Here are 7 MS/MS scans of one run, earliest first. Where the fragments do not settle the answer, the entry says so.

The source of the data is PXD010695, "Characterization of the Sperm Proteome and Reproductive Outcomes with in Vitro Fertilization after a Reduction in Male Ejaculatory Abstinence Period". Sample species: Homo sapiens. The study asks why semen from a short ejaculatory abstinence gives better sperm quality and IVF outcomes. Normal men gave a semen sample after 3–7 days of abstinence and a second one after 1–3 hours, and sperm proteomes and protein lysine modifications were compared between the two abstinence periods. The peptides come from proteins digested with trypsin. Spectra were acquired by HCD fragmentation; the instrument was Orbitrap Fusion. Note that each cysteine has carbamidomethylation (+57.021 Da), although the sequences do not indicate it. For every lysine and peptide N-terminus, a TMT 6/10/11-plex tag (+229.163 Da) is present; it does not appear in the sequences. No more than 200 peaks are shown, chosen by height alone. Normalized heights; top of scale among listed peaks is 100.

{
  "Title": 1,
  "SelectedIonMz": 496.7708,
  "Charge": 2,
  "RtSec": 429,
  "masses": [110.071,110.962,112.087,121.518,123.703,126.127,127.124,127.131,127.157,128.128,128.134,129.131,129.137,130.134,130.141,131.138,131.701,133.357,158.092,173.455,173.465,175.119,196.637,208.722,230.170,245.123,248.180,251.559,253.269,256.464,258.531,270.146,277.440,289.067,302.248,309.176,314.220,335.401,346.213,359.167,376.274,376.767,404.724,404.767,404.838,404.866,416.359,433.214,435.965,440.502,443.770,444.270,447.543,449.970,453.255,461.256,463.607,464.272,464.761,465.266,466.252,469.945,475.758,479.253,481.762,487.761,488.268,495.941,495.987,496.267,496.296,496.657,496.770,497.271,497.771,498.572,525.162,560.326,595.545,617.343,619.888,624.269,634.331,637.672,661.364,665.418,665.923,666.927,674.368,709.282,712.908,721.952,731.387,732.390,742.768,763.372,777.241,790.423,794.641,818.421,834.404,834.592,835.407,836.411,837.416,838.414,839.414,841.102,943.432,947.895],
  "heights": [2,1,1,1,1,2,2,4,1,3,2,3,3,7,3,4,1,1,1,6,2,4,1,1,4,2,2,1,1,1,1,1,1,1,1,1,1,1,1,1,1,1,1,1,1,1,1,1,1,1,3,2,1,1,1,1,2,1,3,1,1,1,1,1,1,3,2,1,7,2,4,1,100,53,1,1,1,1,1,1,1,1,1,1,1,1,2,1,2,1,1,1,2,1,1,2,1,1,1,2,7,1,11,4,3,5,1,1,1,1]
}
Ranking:
1. GSSVGGGSR (fair)
Ions assigned: 112.087 (R-NH3 immonium); 126.127 (tag reporter); 127.124 (tag reporter); 127.131 (tag reporter); 128.128 (tag reporter); 128.134 (tag reporter); 129.131 (tag reporter); 129.137 (tag reporter); 130.134 (tag reporter); 130.141 (tag reporter); 131.138 (tag reporter); 158.092 (y1-NH3); 175.119 (y1); 230.170 (whole tag); 245.123 (y2-NH3); 359.167 (y4-NH3); 433.214 (y5); 461.256 (b3); 487.761 (precursor-H2O²⁺); 496.770 (precursor²⁺); 497.271 (precursor²⁺+i); 497.771 (precursor²⁺+2i); 560.326 (b4); 617.343 (b5); 674.368 (b6); 731.387 (b7); 732.390 (b7+i); 790.423 (a8); 818.421 (b8)

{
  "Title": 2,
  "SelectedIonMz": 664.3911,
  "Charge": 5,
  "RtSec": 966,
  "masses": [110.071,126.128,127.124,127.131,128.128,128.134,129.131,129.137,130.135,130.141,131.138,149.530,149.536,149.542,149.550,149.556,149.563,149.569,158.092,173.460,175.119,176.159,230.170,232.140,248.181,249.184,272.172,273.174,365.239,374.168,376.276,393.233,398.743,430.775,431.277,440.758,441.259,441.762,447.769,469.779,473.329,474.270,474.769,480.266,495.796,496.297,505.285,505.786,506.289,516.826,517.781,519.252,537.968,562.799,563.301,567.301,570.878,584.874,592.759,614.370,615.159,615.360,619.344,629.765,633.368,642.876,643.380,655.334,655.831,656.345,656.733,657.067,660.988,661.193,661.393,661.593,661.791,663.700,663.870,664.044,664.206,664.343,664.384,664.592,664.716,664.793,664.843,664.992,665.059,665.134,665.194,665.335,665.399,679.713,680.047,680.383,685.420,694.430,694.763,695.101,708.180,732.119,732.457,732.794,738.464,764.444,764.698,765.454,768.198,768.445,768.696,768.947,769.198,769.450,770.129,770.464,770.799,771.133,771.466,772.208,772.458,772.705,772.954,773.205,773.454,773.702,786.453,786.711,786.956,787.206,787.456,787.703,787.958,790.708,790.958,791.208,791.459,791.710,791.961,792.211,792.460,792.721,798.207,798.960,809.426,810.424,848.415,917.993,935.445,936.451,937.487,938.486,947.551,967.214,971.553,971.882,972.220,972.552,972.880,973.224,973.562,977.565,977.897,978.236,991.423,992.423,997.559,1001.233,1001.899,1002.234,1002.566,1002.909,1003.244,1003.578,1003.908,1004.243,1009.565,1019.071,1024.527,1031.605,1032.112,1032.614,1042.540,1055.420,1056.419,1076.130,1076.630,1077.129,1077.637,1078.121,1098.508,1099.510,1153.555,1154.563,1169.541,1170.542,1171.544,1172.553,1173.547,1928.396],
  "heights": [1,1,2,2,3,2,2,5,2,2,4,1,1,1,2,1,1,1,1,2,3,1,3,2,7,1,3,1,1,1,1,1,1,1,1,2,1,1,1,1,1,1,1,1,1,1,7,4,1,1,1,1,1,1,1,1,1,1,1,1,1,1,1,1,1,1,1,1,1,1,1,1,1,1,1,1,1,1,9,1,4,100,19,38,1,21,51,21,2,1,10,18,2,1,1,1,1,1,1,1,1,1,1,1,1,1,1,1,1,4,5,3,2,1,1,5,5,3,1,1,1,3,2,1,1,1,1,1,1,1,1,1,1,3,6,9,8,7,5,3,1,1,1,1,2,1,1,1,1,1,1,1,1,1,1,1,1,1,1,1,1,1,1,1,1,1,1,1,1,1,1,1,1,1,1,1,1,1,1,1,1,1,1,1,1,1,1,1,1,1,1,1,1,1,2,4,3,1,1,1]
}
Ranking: no confident match

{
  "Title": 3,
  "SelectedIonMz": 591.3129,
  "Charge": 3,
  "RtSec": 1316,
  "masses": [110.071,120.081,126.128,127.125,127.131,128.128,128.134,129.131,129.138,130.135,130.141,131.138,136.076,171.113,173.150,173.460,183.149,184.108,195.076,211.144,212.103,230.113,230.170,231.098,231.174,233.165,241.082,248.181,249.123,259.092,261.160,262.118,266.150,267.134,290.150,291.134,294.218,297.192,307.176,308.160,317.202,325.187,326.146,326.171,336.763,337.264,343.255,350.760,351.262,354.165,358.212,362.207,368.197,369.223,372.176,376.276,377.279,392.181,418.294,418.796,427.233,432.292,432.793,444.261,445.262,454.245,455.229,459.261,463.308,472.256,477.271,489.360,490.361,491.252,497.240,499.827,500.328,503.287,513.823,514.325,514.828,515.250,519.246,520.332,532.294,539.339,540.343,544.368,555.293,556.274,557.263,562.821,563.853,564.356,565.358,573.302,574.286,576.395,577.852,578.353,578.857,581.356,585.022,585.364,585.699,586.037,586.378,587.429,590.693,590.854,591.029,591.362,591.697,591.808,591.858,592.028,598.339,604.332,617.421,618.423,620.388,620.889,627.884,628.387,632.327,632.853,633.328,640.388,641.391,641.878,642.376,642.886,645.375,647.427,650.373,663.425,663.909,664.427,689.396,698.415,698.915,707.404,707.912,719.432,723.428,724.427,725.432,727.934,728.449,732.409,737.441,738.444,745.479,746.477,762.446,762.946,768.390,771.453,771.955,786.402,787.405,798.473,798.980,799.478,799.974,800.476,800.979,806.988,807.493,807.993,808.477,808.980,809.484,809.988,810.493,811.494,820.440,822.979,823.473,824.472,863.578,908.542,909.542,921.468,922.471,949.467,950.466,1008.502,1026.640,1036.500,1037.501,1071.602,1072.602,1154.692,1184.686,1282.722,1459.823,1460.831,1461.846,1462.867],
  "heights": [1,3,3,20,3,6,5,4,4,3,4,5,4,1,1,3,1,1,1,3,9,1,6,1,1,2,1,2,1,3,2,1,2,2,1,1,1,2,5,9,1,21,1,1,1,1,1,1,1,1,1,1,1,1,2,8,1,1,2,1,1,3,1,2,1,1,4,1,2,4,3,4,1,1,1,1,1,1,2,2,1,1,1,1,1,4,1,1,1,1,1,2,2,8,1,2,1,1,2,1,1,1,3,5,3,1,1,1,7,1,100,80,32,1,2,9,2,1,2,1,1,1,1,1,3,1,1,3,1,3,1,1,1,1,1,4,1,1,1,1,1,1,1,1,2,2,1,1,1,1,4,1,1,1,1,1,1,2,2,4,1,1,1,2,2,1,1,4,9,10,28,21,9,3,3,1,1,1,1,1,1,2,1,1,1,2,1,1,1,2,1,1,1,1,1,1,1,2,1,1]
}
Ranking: unknown
A peptide near this m/z would explain some peaks: KLYYQQLK (3+), giving 376.276 (y1); 489.360 (y2); 617.421 (y3); 745.479 (y4); 863.578 (b3); 908.542 (y5); 1026.640 (b4); 1071.602 (y6); 1154.692 (b5); 1184.686 (y7)

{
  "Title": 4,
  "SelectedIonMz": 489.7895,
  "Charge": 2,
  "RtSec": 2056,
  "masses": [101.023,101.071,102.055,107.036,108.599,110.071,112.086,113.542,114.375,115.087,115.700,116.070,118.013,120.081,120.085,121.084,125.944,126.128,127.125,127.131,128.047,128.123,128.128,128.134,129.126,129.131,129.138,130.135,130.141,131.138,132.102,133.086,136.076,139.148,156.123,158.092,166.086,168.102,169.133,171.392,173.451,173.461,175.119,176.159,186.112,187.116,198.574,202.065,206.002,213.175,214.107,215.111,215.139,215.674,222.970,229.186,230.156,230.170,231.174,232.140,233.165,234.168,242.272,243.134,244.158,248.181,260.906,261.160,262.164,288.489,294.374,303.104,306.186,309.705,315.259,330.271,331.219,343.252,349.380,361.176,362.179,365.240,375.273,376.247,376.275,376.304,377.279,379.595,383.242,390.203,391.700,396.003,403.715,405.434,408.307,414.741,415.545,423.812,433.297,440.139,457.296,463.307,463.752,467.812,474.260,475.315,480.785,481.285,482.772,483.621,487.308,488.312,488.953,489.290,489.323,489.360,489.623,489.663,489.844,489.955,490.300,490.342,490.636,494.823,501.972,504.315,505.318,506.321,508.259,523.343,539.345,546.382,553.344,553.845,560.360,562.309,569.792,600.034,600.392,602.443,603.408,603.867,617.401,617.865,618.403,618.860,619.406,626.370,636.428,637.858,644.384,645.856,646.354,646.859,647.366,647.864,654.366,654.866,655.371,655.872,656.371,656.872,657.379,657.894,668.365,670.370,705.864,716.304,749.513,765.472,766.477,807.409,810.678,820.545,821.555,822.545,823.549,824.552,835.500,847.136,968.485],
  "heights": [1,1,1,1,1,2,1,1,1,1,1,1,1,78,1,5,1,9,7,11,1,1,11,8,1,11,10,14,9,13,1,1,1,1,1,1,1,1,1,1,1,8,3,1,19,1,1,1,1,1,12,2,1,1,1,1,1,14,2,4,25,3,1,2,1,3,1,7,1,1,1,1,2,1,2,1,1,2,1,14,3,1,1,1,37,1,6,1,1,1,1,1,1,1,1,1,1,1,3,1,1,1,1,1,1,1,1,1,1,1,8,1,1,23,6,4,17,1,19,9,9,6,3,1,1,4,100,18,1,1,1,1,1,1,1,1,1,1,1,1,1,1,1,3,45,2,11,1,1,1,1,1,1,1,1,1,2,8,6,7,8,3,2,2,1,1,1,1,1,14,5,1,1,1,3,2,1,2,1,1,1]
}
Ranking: no reliable match

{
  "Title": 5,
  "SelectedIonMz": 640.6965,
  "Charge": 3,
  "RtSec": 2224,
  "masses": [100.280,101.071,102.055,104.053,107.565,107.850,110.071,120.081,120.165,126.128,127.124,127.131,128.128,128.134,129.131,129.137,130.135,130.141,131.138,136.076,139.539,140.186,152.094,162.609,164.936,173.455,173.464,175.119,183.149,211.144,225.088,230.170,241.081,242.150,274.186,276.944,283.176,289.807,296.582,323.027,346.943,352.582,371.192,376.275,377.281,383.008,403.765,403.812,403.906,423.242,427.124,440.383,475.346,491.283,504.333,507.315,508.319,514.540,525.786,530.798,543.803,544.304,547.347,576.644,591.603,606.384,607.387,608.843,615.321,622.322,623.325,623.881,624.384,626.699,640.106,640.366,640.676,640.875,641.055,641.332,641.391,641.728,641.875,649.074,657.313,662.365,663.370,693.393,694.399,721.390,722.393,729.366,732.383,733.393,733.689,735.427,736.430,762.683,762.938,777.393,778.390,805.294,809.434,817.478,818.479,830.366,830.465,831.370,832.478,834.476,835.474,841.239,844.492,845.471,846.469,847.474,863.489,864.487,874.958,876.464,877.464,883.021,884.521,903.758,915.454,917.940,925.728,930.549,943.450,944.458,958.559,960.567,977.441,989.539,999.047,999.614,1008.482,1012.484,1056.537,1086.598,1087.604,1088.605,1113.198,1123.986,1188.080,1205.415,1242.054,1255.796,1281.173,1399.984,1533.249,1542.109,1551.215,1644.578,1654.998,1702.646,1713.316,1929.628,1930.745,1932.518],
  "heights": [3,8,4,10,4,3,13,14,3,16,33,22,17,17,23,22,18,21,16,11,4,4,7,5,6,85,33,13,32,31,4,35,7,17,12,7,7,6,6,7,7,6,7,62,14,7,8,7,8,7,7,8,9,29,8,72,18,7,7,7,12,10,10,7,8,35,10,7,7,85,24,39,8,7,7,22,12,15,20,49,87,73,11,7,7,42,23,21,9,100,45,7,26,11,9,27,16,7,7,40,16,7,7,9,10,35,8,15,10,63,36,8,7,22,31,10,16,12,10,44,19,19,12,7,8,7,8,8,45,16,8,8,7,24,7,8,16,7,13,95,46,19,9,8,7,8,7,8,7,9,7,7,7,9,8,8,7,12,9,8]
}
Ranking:
1. FNMVIPLVDGMIVSR (good)
Ions assigned: 104.053 (M immonium); 120.081 (F immonium); 126.128 (tag reporter); 127.124 (tag reporter); 127.131 (tag reporter); 128.128 (tag reporter); 128.134 (tag reporter); 129.131 (tag reporter); 129.137 (tag reporter); 130.135 (tag reporter); 130.141 (tag reporter); 131.138 (tag reporter); 175.119 (y1); 230.170 (whole tag); 491.283 (b2); 543.803 (y10²⁺); 544.304 (y10²⁺+i); 622.322 (b3); 623.325 (b3+i); 662.365 (y6); 663.370 (y6+i); 693.393 (a4); 694.399 (a4+i); 721.390 (b4); 722.393 (b4+i); 777.393 (y7); 778.390 (y7+i); 834.476 (b5); 835.474 (b5+i); 876.464 (y8); 877.464 (y8+i); 989.539 (y9); 1086.598 (y10); 1087.604 (y10+i); 1088.605 (y10+2i)

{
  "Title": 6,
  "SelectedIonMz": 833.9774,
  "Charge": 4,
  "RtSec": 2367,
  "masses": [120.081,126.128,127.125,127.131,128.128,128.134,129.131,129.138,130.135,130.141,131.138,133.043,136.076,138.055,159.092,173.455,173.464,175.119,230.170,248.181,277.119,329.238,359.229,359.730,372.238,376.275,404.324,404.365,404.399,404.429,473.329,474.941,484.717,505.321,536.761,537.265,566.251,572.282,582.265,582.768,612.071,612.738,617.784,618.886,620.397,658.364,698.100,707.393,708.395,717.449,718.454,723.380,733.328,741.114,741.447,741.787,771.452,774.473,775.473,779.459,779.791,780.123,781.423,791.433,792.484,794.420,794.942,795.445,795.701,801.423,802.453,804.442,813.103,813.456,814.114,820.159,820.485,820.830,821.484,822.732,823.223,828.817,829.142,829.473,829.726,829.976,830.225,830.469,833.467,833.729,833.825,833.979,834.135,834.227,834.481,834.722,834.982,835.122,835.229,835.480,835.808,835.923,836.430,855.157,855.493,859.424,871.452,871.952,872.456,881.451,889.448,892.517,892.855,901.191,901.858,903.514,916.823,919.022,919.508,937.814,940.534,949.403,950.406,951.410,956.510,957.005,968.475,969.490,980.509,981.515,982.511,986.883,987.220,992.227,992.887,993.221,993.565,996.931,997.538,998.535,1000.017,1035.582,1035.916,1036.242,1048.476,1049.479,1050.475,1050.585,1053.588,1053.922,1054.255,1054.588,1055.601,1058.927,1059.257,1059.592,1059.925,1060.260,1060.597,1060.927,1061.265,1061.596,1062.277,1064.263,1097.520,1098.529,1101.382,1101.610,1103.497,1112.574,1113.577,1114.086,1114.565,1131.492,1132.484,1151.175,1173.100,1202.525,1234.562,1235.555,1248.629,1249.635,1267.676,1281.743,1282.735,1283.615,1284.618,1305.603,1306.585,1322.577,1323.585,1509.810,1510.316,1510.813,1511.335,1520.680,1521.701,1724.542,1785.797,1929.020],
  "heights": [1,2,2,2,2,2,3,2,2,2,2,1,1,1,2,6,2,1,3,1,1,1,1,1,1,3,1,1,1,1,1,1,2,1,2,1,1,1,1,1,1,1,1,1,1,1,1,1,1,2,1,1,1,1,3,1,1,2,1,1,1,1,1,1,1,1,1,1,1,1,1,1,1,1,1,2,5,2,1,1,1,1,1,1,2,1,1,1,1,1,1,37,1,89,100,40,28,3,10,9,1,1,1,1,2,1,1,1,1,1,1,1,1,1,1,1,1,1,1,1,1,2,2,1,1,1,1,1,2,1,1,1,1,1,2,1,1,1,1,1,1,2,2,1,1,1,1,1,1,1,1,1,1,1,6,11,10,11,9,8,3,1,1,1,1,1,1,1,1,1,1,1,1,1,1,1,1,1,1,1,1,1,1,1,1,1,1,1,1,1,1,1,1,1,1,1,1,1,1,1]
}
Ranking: not identified

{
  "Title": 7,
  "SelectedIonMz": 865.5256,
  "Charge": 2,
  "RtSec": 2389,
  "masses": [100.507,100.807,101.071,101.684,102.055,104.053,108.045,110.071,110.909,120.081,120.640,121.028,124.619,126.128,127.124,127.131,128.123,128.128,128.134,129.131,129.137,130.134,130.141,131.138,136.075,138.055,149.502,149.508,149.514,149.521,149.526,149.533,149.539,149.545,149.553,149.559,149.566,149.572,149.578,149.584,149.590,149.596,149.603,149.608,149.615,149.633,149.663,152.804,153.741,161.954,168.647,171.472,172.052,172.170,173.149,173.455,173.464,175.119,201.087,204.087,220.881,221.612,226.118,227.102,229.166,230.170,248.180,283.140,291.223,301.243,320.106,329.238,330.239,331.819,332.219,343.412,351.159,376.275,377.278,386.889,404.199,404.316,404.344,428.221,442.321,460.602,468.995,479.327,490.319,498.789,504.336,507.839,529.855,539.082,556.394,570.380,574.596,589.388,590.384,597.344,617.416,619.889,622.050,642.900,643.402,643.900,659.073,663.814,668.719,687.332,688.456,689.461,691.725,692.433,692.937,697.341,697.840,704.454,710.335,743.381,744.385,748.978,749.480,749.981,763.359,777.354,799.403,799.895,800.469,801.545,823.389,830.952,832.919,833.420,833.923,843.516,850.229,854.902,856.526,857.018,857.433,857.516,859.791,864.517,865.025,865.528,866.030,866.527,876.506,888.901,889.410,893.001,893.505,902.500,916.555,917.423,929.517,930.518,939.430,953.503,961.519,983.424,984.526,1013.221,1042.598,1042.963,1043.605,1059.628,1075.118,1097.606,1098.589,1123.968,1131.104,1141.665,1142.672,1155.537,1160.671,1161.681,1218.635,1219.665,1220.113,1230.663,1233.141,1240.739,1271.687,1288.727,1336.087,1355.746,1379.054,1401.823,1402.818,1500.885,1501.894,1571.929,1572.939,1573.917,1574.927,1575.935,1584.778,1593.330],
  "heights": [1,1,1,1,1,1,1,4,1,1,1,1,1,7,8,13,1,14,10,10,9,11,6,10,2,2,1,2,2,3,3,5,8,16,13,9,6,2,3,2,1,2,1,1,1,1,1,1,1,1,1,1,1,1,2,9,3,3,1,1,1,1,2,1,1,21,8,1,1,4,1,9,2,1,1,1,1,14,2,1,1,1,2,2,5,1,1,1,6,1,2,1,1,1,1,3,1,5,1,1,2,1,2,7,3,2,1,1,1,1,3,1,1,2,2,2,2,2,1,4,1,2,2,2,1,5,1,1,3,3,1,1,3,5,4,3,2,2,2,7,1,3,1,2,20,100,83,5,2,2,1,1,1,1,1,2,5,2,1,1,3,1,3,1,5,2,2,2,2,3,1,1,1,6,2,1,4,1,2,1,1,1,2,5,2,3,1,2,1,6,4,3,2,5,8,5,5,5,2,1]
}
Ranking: not identified